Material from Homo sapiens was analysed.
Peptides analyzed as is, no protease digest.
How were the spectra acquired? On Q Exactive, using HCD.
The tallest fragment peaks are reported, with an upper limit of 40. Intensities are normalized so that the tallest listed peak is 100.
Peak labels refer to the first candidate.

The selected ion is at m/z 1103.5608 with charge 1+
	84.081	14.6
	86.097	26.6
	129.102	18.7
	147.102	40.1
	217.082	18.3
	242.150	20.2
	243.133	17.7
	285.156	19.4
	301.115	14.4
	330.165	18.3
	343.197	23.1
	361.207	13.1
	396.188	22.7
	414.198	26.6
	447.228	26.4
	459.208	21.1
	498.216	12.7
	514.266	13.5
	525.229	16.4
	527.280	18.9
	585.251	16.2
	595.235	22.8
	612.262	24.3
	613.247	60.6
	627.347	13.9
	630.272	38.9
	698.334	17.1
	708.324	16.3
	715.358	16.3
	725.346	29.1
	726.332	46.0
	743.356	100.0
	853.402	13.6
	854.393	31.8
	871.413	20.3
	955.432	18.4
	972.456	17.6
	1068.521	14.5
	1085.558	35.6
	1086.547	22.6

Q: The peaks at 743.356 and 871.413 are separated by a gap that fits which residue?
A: Gap: 128.057 | Match: glutamine (Q) | Residue mass: 128.059

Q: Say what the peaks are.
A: y(3)+ +QTL 361.21 | b(2)+ +SE 217.08 | b(3)+ +L 330.17 | b(4)+ +E 459.21 | b(6)+ +GN 630.27 | b(7)+ +L 743.36 | b(8)+ +Q 871.41 | b(9)+ +T 972.46 | y(3)-H2O+ 343.20 | y(6)-H2O+ 627.35 | b(5)-H2O+ 498.22 | b(6)-H2O+ 612.26 | b(6)-NH3+ 613.25 | b(7)-H2O+ 725.35 | b(7)-NH3+ 726.33 | b(8)-H2O+ 853.40 | b(8)-NH3+ 854.39 | b(9)-NH3+ 955.43 | a(7)+ 715.36 | int. LQ 242.15 | int. EL 243.13 | int. GNL 285.16 | int. EGN 301.12 | int. LEGN 414.20 | L/I immonium 86.10

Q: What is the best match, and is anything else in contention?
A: SELEGNLQTL
How sure: 98%
Close rivals: none in contention

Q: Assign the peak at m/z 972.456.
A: Ion: b(9)+. m/z: 972.456. Corresponds to the first 9 residues (SELEGNLQT), charge 1+.

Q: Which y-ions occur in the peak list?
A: y3.